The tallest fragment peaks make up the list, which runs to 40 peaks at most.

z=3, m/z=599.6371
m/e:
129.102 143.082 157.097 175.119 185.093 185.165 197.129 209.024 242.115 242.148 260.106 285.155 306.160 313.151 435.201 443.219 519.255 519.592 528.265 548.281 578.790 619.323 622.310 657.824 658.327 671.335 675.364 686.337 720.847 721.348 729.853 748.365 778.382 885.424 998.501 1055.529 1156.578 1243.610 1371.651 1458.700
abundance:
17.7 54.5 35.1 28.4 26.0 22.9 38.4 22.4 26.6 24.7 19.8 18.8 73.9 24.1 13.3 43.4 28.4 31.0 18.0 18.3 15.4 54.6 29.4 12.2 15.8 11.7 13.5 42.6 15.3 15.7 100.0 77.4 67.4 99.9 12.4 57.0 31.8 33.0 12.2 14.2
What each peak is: 175.119: y1, 306.160: y2, 435.201: y3, 548.281: y4, 619.323: y5, 748.365: y6, 885.424: y7, 443.219: y7^2, 998.501: y8, 1055.529: y9, 528.265: y9^2, 1156.578: y10, 578.790: y10^2, 1243.610: y11, 622.310: y11^2, 657.824: y12^2, 1371.651: y13, 686.337: y13^2, 1458.700: y14, 729.853: y14^2, 778.382: y15^2, 519.255: y15^3, 143.082: b2, 242.148: b3, 720.847: y14-H2O^2, 721.348: y14-NH3^2, 157.097: internal PS-CO, 185.093: internal PS, 197.129: internal VP, 242.115: internal PSG, 313.151: internal PSGA, 519.592: y15^3 isotope, 658.327: y12^2 isotope
Putative peptide: AAVPSGASTGIHEALEMR
Certainty: 0.99
Formula: C75H125N23O26S | Calculated monoisotopic mass: 1795.8887 Da | Precursor error: +0.4 ppm | Explained intensity: 90% | Backbone bonds with an ion: 16 of 17 | Measured neutral mass: 1795.889 Da

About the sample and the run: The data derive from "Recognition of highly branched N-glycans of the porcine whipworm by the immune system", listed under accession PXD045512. The biological source of the sample is Trichuris suis. For digestion, trypsin was used. These spectra were measured on Q Exactive.